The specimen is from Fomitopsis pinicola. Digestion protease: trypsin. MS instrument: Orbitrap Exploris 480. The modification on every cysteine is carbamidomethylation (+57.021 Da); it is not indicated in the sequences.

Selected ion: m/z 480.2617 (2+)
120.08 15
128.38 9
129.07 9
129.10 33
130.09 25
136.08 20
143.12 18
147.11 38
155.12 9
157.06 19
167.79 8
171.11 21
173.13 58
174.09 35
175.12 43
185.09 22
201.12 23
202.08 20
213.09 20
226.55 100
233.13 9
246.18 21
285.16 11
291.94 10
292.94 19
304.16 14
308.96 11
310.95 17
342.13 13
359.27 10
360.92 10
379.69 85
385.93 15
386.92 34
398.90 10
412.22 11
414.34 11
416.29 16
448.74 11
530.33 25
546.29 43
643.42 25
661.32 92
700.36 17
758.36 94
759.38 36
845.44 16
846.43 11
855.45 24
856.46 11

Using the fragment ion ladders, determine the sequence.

Precursor (2+) at m/z 480.2617: neutral mass 958.509 Da.

y series (read from the C-terminus; start 19.018, water plus a proton):
y1 147.11: +128.09 = K
y2 246.18: +99.07 = V
y3 359.27: +113.09 = L/I
y4 416.29: +57.02 = G
y5 530.33: +114.04 = N
y6 643.42: +113.09 = L/I
From: last y ion; to: whole peptide (MH+); difference: 316.10 = a gap of unknown composition

Partial sequence: (316.10 Da)LNGLVK. Leu and Ile weigh the same, so both are written L.

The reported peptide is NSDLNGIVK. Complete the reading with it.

316.10 = NSD (calculated 316.102)
Whole peptide: calculated 958.508 Da, measured 958.509.

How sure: 99%
Peak assignments:
y1-H2O 129.10
y1-NH3 130.09
y1 147.11
a2 174.09
b2 202.08
y2 246.18
y3 359.27
y4 416.29
y5 530.33
y6 643.42